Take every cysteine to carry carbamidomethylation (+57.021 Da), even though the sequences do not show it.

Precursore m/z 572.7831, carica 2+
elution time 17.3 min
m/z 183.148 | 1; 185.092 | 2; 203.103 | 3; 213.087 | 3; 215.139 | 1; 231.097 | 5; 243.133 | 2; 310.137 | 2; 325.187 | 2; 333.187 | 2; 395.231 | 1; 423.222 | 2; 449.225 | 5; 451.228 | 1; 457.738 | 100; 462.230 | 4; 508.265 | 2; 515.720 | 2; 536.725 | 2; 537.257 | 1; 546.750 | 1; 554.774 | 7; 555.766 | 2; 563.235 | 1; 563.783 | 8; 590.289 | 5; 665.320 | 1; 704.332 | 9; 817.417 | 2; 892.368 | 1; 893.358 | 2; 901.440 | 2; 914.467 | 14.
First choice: ETPLNQESAR [confident, 99%]
PTMs: none
Chemical formula: C46H77N15O19
Mass error: -0.3 ppm
Cleavages seen: 7 of 9
Order taken from the database: S8-R10
Annotation: y8++ 457.738; y8 914.467; y6 704.332; y5 590.289; y8-NH3++ 449.225; b2 231.097; y4 462.230; a2 203.103; b2-H2O 213.087; y3 333.187; b3-H2O 310.137; int PLN 325.187; y7 817.417; b4-H2O 423.222; y9++ 508.265; b6-H2O 665.320

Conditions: Experimental condition: run type: standard. The experiment used HCD for fragmentation. These are synthetic peptides, not a digest.